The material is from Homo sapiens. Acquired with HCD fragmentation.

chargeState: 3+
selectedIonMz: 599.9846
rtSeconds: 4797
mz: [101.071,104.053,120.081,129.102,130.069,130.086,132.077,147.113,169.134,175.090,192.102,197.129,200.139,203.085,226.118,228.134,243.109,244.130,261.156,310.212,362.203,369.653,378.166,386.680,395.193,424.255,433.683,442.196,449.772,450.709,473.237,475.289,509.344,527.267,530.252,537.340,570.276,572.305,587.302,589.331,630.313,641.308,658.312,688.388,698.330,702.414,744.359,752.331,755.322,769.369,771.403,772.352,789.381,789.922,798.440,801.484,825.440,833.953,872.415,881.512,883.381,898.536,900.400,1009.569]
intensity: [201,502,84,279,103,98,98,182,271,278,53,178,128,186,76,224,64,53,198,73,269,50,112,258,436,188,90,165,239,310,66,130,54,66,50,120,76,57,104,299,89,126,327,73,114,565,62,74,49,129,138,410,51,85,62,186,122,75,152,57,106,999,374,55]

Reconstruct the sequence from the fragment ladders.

Charge 3+ and m/z 599.9846 put the neutral mass of the precursor at 1796.932 Da.

Reading the y ions from the C-terminus, with water plus a proton (19.018) as the start:
y1 147.113: +128.095 = K
y2 261.156: +114.043 = N
y3 362.203: +101.047 = T
y4 475.289: +113.086 = L/I
y5 589.331: +114.042 = N
y6 702.414: +113.083 = L/I
y7 801.484: +99.070 = V
y8 898.536: +97.052 = P
Remaining mass between the last y ion and MH+: 899.40 = an open gap

Reading the b ions from the N-terminus, with a proton (1.007) as the start:
b2 203.085: +202.078 = perhaps A + M, or D + S, or T + T (order unknown)
b? 530.252: +327.167 = an open gap
b? 658.312: +128.060 = Q
b? 772.352: +114.040 = N

Across the two ladders, b 772.352 to the complement of y 898.536: 128.06 = Q

From these steps alone: [gap 202.078][gap 327.167]QNQPVLNLTNK. Any L could be I.

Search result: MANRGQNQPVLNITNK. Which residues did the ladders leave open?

202.078 Da is MA, whose residues add up to 202.078.
327.167 Da is NRG, whose residues add up to 327.166.
Total: 1796.932 Da calculated, 1796.932 Da from the precursor.

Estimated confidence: firm
Peak identities: 101.071 imm Q | 104.053 imm M | 129.102 y1-18 | 130.086 y1-17 | 147.113 y1 | 169.134 internal PV-28 | 175.090 a2 | 197.129 internal PV | 200.139 internal LN-28 | 203.085 b2 | 226.118 internal QP | 228.134 internal LN | 243.109 internal QN | 244.130 y2-17 | 261.156 y2 | 310.212 internal PVL | 362.203 y3 | 378.166 b7-17^2 | 386.680 b7^2 | 424.255 internal PVLN | 442.196 b8-17^2 | 449.772 y8^2 | 450.709 b8^2 | 475.289 y4 | 530.252 b5 | 537.340 internal PVLNI | 572.305 y5-17 | 589.331 y5 | 630.313 a6 | 658.312 b6 | 702.414 y6 | 744.359 a7 | 755.322 b7-17 | 772.352 b7 | 789.922 y14-17^2 | 798.440 y14^2 | 801.484 y7 | 825.440 y15-17^2 | 833.953 y15^2 | 881.512 y8-17 | 883.381 b8-17 | 898.536 y8 | 1009.569 y9-17